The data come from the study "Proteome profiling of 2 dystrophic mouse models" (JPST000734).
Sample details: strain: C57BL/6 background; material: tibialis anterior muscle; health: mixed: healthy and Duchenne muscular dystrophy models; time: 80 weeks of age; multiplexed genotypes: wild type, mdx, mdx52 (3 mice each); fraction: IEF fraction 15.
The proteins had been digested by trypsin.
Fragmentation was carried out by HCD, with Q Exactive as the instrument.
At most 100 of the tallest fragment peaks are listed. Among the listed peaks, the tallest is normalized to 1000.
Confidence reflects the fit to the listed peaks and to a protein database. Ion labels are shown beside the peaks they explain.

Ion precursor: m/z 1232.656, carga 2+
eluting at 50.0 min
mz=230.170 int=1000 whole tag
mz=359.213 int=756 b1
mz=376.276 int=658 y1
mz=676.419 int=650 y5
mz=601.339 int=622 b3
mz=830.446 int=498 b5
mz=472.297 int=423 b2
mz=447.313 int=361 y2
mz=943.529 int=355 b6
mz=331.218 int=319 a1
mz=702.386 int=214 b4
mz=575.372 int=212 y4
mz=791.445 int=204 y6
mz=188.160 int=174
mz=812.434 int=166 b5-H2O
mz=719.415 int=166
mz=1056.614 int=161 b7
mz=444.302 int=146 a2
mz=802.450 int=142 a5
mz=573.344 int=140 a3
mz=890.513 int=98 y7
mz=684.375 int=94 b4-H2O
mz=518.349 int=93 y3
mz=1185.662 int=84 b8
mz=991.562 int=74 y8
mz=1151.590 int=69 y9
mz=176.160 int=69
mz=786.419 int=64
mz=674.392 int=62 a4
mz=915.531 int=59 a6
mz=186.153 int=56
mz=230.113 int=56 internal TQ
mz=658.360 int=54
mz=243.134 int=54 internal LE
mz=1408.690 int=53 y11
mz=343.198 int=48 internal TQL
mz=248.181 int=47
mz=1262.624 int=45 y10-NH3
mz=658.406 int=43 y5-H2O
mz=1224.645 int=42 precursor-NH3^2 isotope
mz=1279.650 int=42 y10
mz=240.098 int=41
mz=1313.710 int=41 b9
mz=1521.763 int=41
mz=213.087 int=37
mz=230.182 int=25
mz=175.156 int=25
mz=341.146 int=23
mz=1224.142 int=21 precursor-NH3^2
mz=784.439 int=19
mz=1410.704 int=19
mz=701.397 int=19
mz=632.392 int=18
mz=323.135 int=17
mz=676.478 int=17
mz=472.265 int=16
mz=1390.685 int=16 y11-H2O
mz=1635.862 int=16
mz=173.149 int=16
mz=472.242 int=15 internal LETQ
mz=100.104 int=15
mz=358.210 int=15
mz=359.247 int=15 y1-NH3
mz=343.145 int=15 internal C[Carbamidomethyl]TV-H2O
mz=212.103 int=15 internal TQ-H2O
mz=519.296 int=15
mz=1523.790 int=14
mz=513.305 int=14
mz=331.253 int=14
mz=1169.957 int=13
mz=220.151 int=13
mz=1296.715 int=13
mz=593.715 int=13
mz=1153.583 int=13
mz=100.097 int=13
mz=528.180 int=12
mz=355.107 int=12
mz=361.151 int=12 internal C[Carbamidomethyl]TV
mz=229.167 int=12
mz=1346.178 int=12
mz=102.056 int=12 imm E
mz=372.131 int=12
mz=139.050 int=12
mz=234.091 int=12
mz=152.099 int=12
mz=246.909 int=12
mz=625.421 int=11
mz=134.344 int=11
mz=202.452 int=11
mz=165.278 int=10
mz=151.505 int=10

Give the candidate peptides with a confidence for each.
[TMT6plex]-ELETQLLEQC[Carbamidomethyl]TVDTGAAK[TMT6plex]
Estimated probability: 99%
Also possible: none close

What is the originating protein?
Actin-related protein 10 (Actr10, Q9QZB7), residues 174 to 191.

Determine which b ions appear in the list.
b1, b2, b3, b4, b5, b6, b7, b8 and b9.

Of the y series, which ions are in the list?
y1, y2, y3, y4, y5, y6, y7, y8, y9, y10 and y11.

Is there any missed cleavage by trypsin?
It has none.